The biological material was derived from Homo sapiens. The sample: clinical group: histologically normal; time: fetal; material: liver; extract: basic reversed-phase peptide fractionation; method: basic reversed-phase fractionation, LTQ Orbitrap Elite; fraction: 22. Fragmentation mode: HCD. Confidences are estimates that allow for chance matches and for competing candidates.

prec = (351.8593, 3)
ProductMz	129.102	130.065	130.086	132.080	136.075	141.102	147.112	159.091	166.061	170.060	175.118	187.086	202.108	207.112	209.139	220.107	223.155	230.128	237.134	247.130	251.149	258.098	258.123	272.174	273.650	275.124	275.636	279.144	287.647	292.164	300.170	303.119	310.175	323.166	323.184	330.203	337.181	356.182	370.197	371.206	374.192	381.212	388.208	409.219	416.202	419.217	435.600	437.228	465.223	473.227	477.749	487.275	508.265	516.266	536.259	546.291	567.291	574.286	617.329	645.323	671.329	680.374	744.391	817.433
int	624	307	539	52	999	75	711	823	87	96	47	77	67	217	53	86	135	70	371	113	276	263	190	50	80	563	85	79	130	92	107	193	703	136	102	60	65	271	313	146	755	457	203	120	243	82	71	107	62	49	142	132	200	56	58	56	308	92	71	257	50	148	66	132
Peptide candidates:
  VHHLWAYK | 0.99
PTMs: none
Chemical formula: C52H72N14O10
Mass error: +0.5 ppm
Intensity explained: 74%
Bonds covered: 7 of 7
Source protein: Protein NipSnap homolog 1 (NIPSNAP1, Q9BPW8)
Taxon: Homo sapiens
Stretches of unproven order: none
Annotation:
129.102 y1-H2O
130.086 y1-NH3
136.075 imm(Y)
147.112 y1
159.091 imm(W)
209.139 a2
223.155 int HL-CO
230.128 int WA-CO
237.134 b2
247.130 int HH-CO
251.149 int HL
258.123 int WA
272.174 int LW-CO
275.124 int HH
275.636 y4-NH3 2+
292.164 y2-H2O
300.170 int LW
310.175 y2
337.181 b5 2+
356.182 b3-H2O
371.206 int LWA
374.192 b3
381.212 y3
388.208 int HHL
409.219 y6 2+
437.228 int HLW
477.749 y7 2+
487.275 b4
508.265 int HLWA
567.291 y4
574.286 int HHLW
680.374 y5
744.391 b6
817.433 y6